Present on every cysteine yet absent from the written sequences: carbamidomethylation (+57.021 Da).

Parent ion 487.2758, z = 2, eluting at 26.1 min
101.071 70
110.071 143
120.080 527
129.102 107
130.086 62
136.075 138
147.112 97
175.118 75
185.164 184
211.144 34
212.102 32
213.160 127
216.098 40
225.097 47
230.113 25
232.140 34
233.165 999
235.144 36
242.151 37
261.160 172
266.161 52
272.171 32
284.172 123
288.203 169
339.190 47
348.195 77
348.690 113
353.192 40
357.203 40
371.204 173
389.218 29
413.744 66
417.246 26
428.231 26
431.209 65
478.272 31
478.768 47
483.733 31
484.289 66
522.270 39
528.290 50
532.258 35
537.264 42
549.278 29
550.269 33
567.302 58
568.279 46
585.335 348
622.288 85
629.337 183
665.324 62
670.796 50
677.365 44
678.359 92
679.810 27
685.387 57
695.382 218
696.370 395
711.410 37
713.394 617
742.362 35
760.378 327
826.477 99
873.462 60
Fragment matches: 147.112 = y1, 284.172 = y2, 371.204 = y3, 484.289 = y4, 585.335 = y5, 713.394 = y6, 357.203 = y6²⁺, 826.477 = y7, 413.744 = y7²⁺, 261.160 = b2, 389.218 = b3, 129.102 = y1-H2O, 130.086 = y1-NH3, 266.161 = y2-H2O, 353.192 = y3-H2O, 695.382 = y6-H2O, 696.370 = y6-NH3, 348.195 = y6-H2O²⁺, 348.690 = y6-NH3²⁺, 233.165 = a2, 478.272 = p-H2O²⁺, 478.768 = p-NH3²⁺, 212.102 = internal QT-H2O, 225.097 = internal SH, 230.113 = internal QT, 242.151 = internal IQ, 101.071 = imm Q, 110.071 = imm H, 120.080 = imm F
Ranked matches: {"FIQTLSHK": "99%"}
Mods: none
Molecular formula: C45H72N12O12
Calculated mass: 972.5393 Da
Precursor mass error: -2.3 ppm
Share of listed intensity explained: 66%
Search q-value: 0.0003

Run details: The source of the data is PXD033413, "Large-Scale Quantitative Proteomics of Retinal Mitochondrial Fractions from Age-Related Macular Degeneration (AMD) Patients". Sample species: Homo sapiens. Experimental condition: material: retinal pigment epithelium, organelle-enriched fraction; clinical group: early AMD (Minnesota Grading System stage 2). Enzymatic digestion was performed using trypsin. MS/MS acquired on Orbitrap Fusion Lumos.